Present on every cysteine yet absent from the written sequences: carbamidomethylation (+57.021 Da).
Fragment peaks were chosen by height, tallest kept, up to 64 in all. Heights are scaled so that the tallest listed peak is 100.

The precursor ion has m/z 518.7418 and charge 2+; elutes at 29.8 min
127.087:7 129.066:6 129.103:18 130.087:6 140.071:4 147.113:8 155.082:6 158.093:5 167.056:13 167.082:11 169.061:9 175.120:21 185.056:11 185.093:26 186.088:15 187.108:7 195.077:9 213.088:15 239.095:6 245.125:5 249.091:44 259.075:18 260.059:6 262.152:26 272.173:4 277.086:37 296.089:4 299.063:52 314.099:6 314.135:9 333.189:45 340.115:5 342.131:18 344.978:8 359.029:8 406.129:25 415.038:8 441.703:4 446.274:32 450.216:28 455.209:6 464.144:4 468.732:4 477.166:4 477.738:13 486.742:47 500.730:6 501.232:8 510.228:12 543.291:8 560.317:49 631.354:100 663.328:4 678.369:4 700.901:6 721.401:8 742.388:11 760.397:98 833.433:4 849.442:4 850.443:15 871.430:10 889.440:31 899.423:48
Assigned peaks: 175.12 = y1 +R; 262.15 = y2 +S; 333.19 = y3 +A; 446.27 = y4 +L; 560.32 = y5 +N; 631.35 = y6 +A; 760.40 = y7 +E; 889.44 = y8 +E; 277.09 = b2 +M(ox)E; 406.13 = b3 +E; 477.17 = b4 +A; 158.09 = y1-NH3; 245.13 = y2-NH3; 543.29 = y5-NH3; 742.39 = y7-H2O; 871.43 = y8-H2O; 213.09 = b2-CH4SO; 259.08 = b2-H2O; 342.13 = b3-CH4SO; 249.09 = a2; 486.74 = precursor-CH4SO++; 510.23 = precursor-NH3++; 186.09 = int. AN
Hits:
1. M(ox)EEANLASR [confident, 99%]
Molecular formula: C40H69N13O17S | Error: +3.4 ppm | Backbone bonds with an ion: 8 of 8 | Source protein: Splicing factor, arginine/serine-rich 19 (SCAF1, Q9H7N4) | Position in protein: 1113-1121 | Taxon: Homo sapiens | Measured neutral mass: 1035.469 Da | Order taken from the database: none

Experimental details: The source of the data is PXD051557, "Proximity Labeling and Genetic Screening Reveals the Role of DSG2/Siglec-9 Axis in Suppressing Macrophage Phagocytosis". Derived from Homo sapiens. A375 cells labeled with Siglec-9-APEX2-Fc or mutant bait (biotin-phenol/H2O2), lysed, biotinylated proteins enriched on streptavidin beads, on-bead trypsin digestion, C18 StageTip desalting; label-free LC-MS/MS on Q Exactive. Experimental condition: strain: A375 melanoma cell line; material: cells; extract: streptavidin enrichment of biotinylated proteins. Protein cleavage by trypsin. How were the spectra acquired? On Q Exactive, using HCD.